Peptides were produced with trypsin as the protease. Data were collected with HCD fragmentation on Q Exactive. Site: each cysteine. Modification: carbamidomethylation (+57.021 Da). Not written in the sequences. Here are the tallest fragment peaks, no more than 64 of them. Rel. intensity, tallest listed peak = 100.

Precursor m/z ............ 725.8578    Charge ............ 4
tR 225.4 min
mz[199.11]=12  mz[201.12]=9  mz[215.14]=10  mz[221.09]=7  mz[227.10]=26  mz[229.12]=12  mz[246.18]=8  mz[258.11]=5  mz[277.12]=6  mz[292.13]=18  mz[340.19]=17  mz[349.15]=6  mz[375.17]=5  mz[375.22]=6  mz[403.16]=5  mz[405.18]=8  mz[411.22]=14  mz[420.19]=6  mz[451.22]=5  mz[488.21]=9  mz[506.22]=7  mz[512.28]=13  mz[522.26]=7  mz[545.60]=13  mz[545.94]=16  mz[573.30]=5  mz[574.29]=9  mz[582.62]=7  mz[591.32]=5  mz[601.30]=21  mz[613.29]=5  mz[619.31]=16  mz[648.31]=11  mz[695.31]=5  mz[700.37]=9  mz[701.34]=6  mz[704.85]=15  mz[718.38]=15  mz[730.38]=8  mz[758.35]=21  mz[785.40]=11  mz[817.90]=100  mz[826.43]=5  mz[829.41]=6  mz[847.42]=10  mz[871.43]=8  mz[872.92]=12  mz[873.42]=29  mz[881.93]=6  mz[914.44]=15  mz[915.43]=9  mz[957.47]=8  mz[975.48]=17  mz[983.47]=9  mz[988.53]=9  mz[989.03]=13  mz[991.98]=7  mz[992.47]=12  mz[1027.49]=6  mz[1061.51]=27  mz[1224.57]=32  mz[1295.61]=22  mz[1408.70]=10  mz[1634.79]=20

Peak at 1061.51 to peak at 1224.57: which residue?
The residue mass of tyrosine (Y) is 163.06, which matches the gap of 163.06.

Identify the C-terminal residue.
Lysine (K)

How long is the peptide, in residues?
The peptide is 25 residues long.

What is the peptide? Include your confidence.
#1 AGFETLVEAGYQPELAYFECLHEVK, strong

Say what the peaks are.
* 199.11 = int PE-CO
* 201.12 = int VE-CO
* 215.14 = int TL
* 221.09 = int GY
* 227.10 = int PE
* 229.12 = int VE
* 246.18 = y2
* 258.11 = int EAG
* 277.12 = int FE
* 292.13 = int YQ
* 340.19 = int PEL
* 349.15 = int GYQ
* 375.22 = y3
* 403.16 = int ECL
* 405.18 = b4
* 411.22 = int PELA
* 420.19 = int AGYQ
* 488.21 = b5-H2O
* 506.22 = b5
* 512.28 = y4
* 522.26 = y8-H2O++
* 545.60 = y13+++
* 545.94 = y13+++ isotope
* 574.29 = int PELAY
* 591.32 = a6
* 601.30 = b6-H2O
* 619.31 = b6
* 648.31 = y10++
* 700.37 = b7-H2O
* 704.85 = y11++
* 718.38 = b7
* 785.40 = y6
* 817.90 = y13++
* 829.41 = b8-H2O
* 847.42 = b8
* 872.92 = y14-H2O++
* 873.42 = y14-NH3++
* 881.93 = y14++
* 914.44 = y7
* 957.47 = b10-H2O
* 975.48 = b10
* 991.98 = y16++
* 1027.49 = y17++
* 1061.51 = y8
* 1224.57 = y9
* 1295.61 = y10
* 1408.70 = y11
* 1634.79 = y13